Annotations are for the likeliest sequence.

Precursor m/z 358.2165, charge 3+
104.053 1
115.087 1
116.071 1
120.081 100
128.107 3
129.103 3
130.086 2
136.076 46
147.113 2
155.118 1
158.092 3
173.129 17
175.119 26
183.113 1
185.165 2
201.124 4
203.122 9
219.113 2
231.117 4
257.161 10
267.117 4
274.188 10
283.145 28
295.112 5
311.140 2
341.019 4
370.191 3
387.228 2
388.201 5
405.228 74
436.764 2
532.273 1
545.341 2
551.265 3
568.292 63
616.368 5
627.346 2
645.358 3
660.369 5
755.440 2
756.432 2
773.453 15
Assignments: y1-H2O = 129.103, y1-NH3 = 130.086, y1 = 147.113, a2 = 173.129, b2-H2O = 183.113, b2 = 201.124, y6++ = 387.228, y7++ = 436.764, y4 = 545.341, y5 = 660.369, y6-H2O = 755.440, y6-NH3 = 756.432, y6 = 773.453
First choice: VTVLDRIEK
ID confidence: 0.90
PTMs: none
Chemical formula: C47H85N13O15
Share of listed intensity explained: 12%
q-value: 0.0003
Neutral mass: 1071.628 Da
Order not fixed by the main ion series: V1-T2, R6-E8

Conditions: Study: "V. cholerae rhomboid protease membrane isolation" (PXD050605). Taxon: Vibrio cholerae O1 biovar El Tor str. N16961. The sample: strain: N16961; material: membrane fraction; fraction: gel band 10. Digestion protease: trypsin. Instrument of acquisition: Orbitrap Fusion Lumos.